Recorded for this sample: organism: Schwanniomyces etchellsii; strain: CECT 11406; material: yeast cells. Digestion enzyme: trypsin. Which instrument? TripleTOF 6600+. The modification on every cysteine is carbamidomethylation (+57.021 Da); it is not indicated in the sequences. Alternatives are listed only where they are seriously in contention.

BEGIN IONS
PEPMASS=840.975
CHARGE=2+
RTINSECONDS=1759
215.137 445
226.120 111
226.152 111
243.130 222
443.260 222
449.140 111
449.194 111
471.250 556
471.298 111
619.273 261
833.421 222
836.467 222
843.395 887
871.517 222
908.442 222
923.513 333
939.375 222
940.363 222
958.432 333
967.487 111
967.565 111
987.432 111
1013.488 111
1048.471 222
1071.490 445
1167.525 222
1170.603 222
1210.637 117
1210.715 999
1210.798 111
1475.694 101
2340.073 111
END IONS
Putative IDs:
1. IELDPELLSALDKPK (90%)
Modifications: none
Chemical formula: C76H129N17O25
Calculated monoisotopic mass: 1679.9346 Da
Share of listed intensity explained: 35%
Backbone bonds with an ion: 4 of 14
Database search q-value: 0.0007
Measured neutral mass: 1679.935 Da
Interpreted peaks:
215.137  a2
243.130  b2
471.250  b4
871.517  y8
923.513  b8
967.565  y9-NH3
1210.715  y11